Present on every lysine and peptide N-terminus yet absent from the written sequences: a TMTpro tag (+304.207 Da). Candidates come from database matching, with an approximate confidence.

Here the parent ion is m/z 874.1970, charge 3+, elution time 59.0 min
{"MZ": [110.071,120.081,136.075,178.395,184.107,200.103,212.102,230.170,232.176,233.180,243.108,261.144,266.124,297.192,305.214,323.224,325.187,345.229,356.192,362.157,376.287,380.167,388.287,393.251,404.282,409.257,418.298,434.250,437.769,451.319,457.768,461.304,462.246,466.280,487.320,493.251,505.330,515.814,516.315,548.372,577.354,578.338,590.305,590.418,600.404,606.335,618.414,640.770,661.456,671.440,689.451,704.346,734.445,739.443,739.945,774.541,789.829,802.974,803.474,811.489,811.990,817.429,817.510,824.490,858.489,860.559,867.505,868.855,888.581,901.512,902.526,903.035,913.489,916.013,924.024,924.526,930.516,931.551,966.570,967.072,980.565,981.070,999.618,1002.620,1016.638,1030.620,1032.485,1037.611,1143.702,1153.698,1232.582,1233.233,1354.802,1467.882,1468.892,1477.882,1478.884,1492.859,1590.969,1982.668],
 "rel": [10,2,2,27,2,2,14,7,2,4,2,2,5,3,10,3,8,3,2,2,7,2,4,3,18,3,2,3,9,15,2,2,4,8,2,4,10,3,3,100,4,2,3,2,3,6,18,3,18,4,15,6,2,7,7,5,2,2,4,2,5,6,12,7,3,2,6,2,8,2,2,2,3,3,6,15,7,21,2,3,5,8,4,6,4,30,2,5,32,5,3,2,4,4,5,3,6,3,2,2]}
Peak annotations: y1 (451.319); y2 (548.372); y3 (661.456); y4 (774.541); y5 (888.581); y6 (1016.638); y7 (1153.698); y7^2 (577.354); y10 (1477.882); y10^2 (739.443); y11 (1590.969); y15^2 (966.570); b1 (404.282); b2 (505.330); b3 (618.414); b4 (689.451); b5 (817.510); b7 (931.551); b8 (1030.620); b9 (1143.702); b11 (1354.802); b12 (1467.882); b13^2 (802.974); b15^2 (924.024); b16^2 (980.565); y6-NH3 (999.618); b2-H2O (487.320); b3-H2O (600.404); b4-H2O (671.440); b14-NH3^2 (858.489); a1 (376.287); a3 (590.418); a8 (1002.620); int PN-CO (184.107); int AQ (200.103); int PN (212.102); int QN (243.108); int HQ (266.124); int LPN (325.187); int QNL (356.192); int HQN (380.167); int PNIH (462.246); int NIHQ (493.251); int PNIHQ (590.305); int PNIHQN (704.346); H immonium (110.071); cleaved tag (305.214); y10^2 M+1 (739.945); b13^2 M+1 (803.474); y15^2 M+1 (967.072); b16^2 M+1 (981.070); b12 M+1 (1468.892)
Putative peptide: VTIAQGGVLPNIHQNLLPK - confident
Error: -1.1 ppm
Share of listed intensity explained: 71%
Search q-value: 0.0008
Precursor neutral mass: 2619.569 Da
Cleavage: one end was not made by the enzyme
Residues the ladder does not order: P10-N11

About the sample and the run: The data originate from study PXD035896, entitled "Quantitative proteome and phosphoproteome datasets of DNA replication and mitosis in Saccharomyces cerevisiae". Species sampled: Saccharomyces cerevisiae. For digestion, trypsin was used. Frag. method: HCD.